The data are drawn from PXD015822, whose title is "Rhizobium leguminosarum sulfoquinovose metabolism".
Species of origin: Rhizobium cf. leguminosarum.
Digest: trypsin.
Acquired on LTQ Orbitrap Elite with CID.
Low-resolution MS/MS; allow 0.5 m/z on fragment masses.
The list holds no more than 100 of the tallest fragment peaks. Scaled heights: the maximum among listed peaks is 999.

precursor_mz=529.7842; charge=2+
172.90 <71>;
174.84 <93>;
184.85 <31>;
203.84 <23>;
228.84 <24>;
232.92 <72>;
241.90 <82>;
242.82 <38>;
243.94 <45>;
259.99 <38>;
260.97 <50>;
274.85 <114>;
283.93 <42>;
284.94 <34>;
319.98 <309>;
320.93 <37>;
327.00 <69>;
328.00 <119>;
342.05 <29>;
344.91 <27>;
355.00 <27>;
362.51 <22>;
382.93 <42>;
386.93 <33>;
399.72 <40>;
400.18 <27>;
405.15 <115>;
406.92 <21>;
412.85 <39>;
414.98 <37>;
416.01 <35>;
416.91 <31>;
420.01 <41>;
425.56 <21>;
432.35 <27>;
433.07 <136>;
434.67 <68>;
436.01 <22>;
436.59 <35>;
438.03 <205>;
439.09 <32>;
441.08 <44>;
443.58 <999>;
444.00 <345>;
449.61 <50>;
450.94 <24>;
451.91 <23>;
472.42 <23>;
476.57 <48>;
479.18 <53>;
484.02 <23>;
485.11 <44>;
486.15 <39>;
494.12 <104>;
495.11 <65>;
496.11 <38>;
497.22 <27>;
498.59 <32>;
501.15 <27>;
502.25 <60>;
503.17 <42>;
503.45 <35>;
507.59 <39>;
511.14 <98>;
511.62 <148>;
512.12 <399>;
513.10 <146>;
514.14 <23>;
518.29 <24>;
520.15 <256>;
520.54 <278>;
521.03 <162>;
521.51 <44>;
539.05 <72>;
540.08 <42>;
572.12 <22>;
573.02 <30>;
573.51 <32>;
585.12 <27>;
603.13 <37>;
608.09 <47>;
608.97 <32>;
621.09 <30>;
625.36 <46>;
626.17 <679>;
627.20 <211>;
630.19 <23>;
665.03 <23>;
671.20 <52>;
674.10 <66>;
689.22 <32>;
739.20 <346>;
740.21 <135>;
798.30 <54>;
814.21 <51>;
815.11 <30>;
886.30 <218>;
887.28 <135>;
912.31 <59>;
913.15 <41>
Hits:
  TAFISTPGHK (confidence 0.99)
PTMs: none | Elemental formula: C48H75N13O14 | Monoisotopic mass: 1057.5556 Da | Backbone bonds with an ion: 7 of 9 | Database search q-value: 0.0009 | Residues the ladder does not order: T1-A2, P7-G8
Marked peaks:
172.90,b2
283.93,y2
319.98,b3
405.15,a4
414.98,b4-18
433.07,b4
438.03,y4
439.09,y4 iso1
443.58,y8^2
520.15,b5
520.54,p-18^2
539.05,y5
603.13,b6-18
621.09,b6
626.17,y6
627.20,y6 iso1
739.20,y7
740.21,y7 iso1
886.30,y8
887.28,y8 iso1
912.31,b9
913.15,b9 iso1